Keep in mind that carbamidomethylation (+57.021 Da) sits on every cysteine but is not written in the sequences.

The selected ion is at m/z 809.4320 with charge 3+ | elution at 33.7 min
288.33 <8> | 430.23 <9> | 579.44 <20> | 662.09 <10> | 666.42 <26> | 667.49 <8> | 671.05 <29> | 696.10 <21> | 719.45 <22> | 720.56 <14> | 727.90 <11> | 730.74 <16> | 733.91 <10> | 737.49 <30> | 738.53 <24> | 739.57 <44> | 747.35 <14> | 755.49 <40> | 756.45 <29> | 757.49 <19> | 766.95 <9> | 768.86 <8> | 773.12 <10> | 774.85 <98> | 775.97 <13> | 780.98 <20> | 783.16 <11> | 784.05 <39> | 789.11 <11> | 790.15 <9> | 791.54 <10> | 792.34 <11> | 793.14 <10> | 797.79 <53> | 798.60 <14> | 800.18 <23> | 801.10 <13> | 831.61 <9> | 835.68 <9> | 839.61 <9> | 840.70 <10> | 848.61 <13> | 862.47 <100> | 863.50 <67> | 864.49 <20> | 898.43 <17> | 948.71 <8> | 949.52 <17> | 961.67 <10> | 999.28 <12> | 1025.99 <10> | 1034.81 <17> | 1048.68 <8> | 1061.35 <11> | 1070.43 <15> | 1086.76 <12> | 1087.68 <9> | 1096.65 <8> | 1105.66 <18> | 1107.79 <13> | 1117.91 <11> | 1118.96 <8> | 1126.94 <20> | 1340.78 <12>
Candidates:
1. RVVIFAAGTGNPFFTTDTTAALR (99%)
Modifications: none | Calculated mass: 2425.2754 Da | Mass error: -0.5 ppm | Explained intensity: 22% | Cleavages seen: 11 of 22 | Organism: Eubacterium limosum | Measured neutral mass: 2425.274 Da | Residues the ladder does not order: R1-A7, G8-G10, P12-F13, D17-T18, L22-R23
Peak assignments:
288.33 y2
430.23 y4
671.05 y12++
727.90 y13++
739.57 b14++
747.35 y7
780.98 b15-H2O++
835.68 y16++
840.70 b16++
848.61 y8
898.43 b9-NH3 or b17++
948.71 b18++
949.52 y9
999.28 b19++
1034.81 b20++
1070.43 b21++
1096.65 y10
1340.78 y12

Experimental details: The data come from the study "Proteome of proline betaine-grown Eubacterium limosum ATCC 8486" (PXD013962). Derived from Eubacterium limosum. Conditions of this sample: strain: ATCC 8486; material: cells; medium: defined medium with 50 mM proline betaine; treatment: growth substrate proline betaine. Enzyme: trypsin. The mass spectrometer used for acquisition was Orbitrap Fusion. The fragment scans are low resolution (about ±0.5 m/z).